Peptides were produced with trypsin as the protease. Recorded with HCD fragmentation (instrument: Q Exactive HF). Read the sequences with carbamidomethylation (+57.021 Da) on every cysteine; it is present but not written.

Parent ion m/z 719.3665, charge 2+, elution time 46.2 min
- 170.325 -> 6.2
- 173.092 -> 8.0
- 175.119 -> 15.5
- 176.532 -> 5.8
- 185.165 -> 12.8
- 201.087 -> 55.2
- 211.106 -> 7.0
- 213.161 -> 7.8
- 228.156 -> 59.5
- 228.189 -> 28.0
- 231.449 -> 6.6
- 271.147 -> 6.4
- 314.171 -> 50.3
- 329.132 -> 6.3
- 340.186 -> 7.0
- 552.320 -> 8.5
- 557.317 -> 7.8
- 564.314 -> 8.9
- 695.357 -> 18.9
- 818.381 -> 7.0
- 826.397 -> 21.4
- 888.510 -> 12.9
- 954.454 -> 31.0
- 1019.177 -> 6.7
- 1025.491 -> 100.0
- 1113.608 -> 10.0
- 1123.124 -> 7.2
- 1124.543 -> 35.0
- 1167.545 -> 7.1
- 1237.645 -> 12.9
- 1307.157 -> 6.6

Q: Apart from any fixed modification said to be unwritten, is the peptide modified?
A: No, nothing to report.

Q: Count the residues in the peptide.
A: It has 12 residues.

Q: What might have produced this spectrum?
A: AELVAQMMEFIR, 0.99

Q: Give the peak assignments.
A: [(173.092, "a2"), (175.119, "y1"), (185.165, "int(LV-CO)"), (201.087, "b2"), (213.161, "int(LV)"), (314.171, "b3"), (564.314, "y4"), (695.357, "y5"), (826.397, "y6"), (954.454, "y7"), (1025.491, "y8"), (1237.645, "y10")]

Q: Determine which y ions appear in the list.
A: y1, y4, y5, y6, y7, y8 and y10.

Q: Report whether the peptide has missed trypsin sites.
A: Zero.